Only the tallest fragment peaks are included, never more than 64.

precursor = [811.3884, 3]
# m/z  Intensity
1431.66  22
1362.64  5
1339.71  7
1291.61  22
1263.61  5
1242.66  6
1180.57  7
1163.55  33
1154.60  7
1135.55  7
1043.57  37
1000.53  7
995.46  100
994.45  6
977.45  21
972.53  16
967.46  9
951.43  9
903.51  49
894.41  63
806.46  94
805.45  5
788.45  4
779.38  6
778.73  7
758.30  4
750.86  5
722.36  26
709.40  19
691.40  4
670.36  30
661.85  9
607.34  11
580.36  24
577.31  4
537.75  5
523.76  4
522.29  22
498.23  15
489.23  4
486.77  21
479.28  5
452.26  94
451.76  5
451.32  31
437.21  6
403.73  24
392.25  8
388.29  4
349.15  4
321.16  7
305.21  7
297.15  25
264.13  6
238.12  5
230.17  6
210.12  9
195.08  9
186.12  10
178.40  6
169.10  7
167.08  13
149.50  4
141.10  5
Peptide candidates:
1. [+304.2071]-SSQDGDTPAQAS[+79.9663]PPEEK[+304.2071] (99%)
Mods: a TMTpro tag on the N-terminus, phosphorylation on S12 and a TMTpro tag on K17 | Chemical formula: C86[13C]14H161N22[15N]4O41P | Error: +1.3 ppm | Cleavages seen: 15 of 16 | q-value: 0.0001 | From protein: Rho GTPase-activating protein 27 (ARHGAP27, Q6ZUM4) | Residues: 455-471 | Protein's organism: Homo sapiens | Measured neutral mass: 2431.143 Da | Order not shown by the fragments: P8-A9
Assignments: 995.46 b7; 806.46 y4; 452.26 y5^2; 894.41 b6; 903.51 y5; 1043.57 y7-H3PO4; 1163.55 b9; 451.32 y1; 670.36 y10-H3PO4^2; 722.36 b4; 297.15 internal PAQ; 580.36 y2; 403.73 y4^2; 1291.61 b10; 1431.66 b12-H3PO4; 522.29 y7-H3PO4^2; 486.77 y6-H3PO4^2; 977.45 y15^2; 709.40 y3; 972.53 y6-H3PO4; 607.34 b3; 967.46 a7; 392.25 b1; 1339.71 y10-H3PO4; 305.21 cleaved tag; 169.10 internal PA; 778.73 parent-H3PO4^3; 1135.55 a9; 1242.66 y9-H3PO4; 779.38 b5; 479.28 b2; 141.10 internal PA-CO; 1362.64 b11; 1263.61 a10; 788.45 y4-H2O; 691.40 y3-H2O

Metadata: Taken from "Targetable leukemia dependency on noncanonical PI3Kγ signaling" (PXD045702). The analysed material came from Homo sapiens. Sample conditions: extract: phosphopeptide enrichment (Fe-NTA). Proteolysis: trypsin. Acquisition: HCD on Orbitrap Fusion Lumos.